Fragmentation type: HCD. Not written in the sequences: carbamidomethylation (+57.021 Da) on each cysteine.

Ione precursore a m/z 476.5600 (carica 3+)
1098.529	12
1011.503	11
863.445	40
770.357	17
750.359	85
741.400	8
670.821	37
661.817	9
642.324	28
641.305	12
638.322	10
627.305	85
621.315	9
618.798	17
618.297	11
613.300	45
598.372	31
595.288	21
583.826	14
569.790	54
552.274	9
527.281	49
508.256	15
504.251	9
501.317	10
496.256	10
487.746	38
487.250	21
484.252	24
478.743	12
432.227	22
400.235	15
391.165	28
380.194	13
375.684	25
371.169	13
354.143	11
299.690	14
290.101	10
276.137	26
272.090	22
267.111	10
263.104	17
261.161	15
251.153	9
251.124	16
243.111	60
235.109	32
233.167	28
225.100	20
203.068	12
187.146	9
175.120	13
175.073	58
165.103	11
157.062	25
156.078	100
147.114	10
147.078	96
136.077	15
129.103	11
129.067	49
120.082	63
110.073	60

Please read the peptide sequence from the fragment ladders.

Charge 3+ and m/z 476.5600 put the neutral mass of the precursor at 1426.658 Da.

y series read C-terminus first; origin at water plus a proton (19.018):
y1 156.078: +137.060 = H
y2 243.111: +87.033 = S
y3 371.169: +128.058 = Q
y4 484.252: +113.083 = L/I
y5 613.300: +129.048 = E
y6 750.359: +137.059 = H
y7 863.445: +113.086 = L/I
Gap from the last y ion to MH+: 564.22 = a gap (residues unknown)

b-ion series, N-terminus onward, starting at 1.007 (a proton):
b2 175.073: +174.066 = tentatively S + S
b3 290.101: +115.028 = D

The complement of y 863.445 lies 275.13 from b 290.101: a gap that could be F + Q, or K + M(+15.99)

Combined: {174.066}D{275.13}LHELQSH. These steps give only the mass of each gap. Mass does not tell L from I, so L stands for either.

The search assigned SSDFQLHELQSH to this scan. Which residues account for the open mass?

- SS: calculated 174.064, observed 174.066
- FQ: calculated 275.127, observed 275.13
The whole peptide comes to 1426.648 Da, against 1426.658 measured.

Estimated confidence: 99%
Matched peaks:
156.08 → y1
243.11 → y2
371.17 → y3
484.25 → y4
613.30 → y5
750.36 → y6
375.68 → y6^2+
863.45 → y7
432.23 → y7^2+
496.26 → y8^2+
569.79 → y9^2+
380.19 → y9^3+
627.31 → y10^2+
670.82 → y11^2+
175.07 → b2
290.10 → b3
225.10 → y2-H2O
354.14 → y3-NH3
595.29 → y5-H2O
487.25 → y8-H2O^2+
487.75 → y8-NH3^2+
618.30 → y10-H2O^2+
618.80 → y10-NH3^2+
661.82 → y11-H2O^2+
157.06 → b2-H2O
272.09 → b3-H2O
147.08 → a2
203.07 → int(SD)
235.11 → int(DF-CO)
251.15 → int(LH)
263.10 → int(DF)
267.11 → int(HE)
276.14 → int(FQ)
391.17 → int(DFQ)
504.25 → int(DFQL)
508.26 → int(QLHE)
110.07 → Imm-H
120.08 → Imm-F